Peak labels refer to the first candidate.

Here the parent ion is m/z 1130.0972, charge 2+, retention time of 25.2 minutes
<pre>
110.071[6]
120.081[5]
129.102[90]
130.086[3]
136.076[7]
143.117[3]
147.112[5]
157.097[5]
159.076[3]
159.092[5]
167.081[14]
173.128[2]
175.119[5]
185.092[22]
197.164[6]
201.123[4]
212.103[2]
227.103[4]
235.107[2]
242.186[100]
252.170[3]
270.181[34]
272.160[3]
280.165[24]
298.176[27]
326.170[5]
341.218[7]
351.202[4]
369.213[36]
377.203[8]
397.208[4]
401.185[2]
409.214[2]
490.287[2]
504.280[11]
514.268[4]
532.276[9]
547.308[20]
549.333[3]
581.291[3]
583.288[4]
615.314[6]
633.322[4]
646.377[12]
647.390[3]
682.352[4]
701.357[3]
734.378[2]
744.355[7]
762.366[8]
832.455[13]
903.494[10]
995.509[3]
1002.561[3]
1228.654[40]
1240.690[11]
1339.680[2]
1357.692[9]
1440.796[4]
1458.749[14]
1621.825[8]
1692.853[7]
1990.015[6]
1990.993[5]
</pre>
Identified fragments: y1 +K at 147.112, y3 +TE at 377.203, y4 +L at 490.287, y5 +G at 547.308, y6 +V at 646.377, y7 +W at 832.455, y8 +A at 903.494, y9 +V at 1002.561, y11 +PE at 1228.654, y12 +E at 1357.692, y13 +T at 1458.749, y15 +AY at 1692.853, y18 +PSI at 1990.015, y18++ at 995.509, b1 +[Carbamidomethyl]-V at 157.097, b2 +I at 270.181, y1-NH3 at 130.086, y12-H2O at 1339.680, b2-H2O at 252.170, b5-H2O at 549.333, a1 at 129.102, a2 at 242.186, int PS-H2O at 167.081, int SI-CO at 173.128, int PS at 185.092, int SI at 201.123, int EP at 227.103, int AY at 235.107, int SIA at 272.160, int IPS-H2O at 280.165, int IPS at 298.176, int PEV at 326.170, int PSIA at 369.213, int PEVA at 397.208, int PSIAY at 532.276, int PEVAW at 583.288, int PSIAYT at 633.322, int PEVAWV at 682.352, immonium Y at 136.076, immonium W at 159.092
Suggested sequence: [Carbamidomethyl]-VIPSIAYTEPEVAWVGLTEK, 85%
Precursor error: -1.6 ppm | Explained intensity: 82% | Bond coverage: 14 of 19 | Stretches of unproven order: P3-I5, A6-Y7, P10-E11, T18-E19

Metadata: Digestion enzyme: trypsin. The instrument in this experiment was Q Exactive HF; ions were fragmented by HCD.